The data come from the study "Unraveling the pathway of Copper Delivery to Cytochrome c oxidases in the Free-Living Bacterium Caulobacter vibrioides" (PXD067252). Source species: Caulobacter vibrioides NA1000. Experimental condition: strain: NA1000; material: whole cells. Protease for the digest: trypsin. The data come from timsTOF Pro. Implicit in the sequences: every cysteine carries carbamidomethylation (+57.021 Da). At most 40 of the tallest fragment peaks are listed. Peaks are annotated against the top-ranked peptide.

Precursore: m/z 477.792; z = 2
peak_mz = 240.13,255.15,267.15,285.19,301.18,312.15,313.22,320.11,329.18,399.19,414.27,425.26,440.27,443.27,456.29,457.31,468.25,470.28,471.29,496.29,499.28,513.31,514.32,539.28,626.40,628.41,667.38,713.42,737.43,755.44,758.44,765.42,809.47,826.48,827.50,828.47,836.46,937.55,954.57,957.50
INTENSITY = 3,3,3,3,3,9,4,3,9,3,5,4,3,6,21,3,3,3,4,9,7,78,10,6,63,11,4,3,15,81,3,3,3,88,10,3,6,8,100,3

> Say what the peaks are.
{"301.18": "a3", "312.15": "b3-17", "329.18": "b3", "456.29": "y4", "471.29": "a5", "496.29": "y5-17", "499.28": "b5", "513.31": "y5", "626.40": "y6", "667.38": "b7", "737.43": "y7-18", "755.44": "y7", "809.47": "y8-17", "826.48": "y8", "954.57": "precursor"}

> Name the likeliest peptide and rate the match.
KAELGPALR
Certainty: confident, 99%

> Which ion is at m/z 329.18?
m/z 329.18 is b3: the first 3 residues (KAE), charge 1+.

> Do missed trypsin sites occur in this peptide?
Total missed: 1 (after K1).

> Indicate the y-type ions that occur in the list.
y4, y5, y6, y7 and y8.

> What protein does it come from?
Ribonuclease 3 (rnc, B8H627), residues 94 to 102.